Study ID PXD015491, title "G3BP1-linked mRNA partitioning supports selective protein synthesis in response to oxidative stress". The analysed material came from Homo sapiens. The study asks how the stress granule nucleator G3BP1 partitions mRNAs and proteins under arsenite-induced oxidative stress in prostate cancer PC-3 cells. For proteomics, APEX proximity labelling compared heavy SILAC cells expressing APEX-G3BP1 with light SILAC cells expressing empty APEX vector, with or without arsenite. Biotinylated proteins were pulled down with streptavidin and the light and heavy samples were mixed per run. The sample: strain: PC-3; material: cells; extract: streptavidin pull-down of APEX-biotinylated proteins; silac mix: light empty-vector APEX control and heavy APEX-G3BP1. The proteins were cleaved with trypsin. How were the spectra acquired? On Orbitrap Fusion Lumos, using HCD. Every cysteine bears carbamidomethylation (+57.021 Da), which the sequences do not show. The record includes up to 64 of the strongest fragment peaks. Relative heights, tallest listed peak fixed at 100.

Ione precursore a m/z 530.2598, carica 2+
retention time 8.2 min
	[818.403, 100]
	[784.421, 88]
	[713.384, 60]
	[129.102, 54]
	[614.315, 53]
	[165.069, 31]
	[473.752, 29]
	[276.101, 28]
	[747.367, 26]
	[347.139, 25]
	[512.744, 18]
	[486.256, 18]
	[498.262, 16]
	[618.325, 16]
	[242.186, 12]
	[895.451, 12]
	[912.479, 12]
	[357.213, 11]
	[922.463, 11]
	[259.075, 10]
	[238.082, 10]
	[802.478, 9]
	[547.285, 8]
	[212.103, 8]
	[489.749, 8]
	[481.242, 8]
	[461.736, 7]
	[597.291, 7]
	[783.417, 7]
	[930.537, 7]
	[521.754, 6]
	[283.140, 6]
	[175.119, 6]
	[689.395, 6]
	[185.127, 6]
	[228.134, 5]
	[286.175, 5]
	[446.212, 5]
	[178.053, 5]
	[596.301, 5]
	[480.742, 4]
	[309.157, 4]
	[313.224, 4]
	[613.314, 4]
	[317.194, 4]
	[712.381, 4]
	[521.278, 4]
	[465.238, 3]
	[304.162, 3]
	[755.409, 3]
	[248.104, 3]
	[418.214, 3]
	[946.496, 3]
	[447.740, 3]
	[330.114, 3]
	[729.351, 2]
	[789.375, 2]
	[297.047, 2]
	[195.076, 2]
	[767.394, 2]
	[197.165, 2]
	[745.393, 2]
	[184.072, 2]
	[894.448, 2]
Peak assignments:
- y(1), 185.127
- y(2), 286.175
- y(3), 357.213
- y(4), 486.256
- y(5), 614.315
- y(6), 713.384
- y(7), 784.421
- y(8), 912.479
- b(2), 276.101
- b(3), 347.139
- b(4), 446.212
- y(5)-H2O, 596.301
- y(5)-NH3, 597.291
- y(7)-NH3, 767.394
- y(8)-NH3, 895.451
- y(8)-H2O 2+, 447.740
- b(2)-CH4SO, 212.103
- b(2)-NH3, 259.075
- b(3)-CH4SO, 283.140
- b(3)-NH3, 330.114
- a(2), 248.104
- a(4), 418.214
- p-CH4SO 2+, 498.262
- int. VQ, 228.134
First choice: M[Oxidation]QAVQEATR[Label:13C(6)15N(4)] - 99%
Modified residues: oxidation on M1 and a heavy SILAC label on R9
Molecular formula: C35[13C]6H72N10[15N]4O16S
Intensity explained: 47%
Backbone bonds with an ion: 8 of 8
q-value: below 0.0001
Organism: Homo sapiens
Observed mass: 1058.505 Da
Residues the ladder does not order: none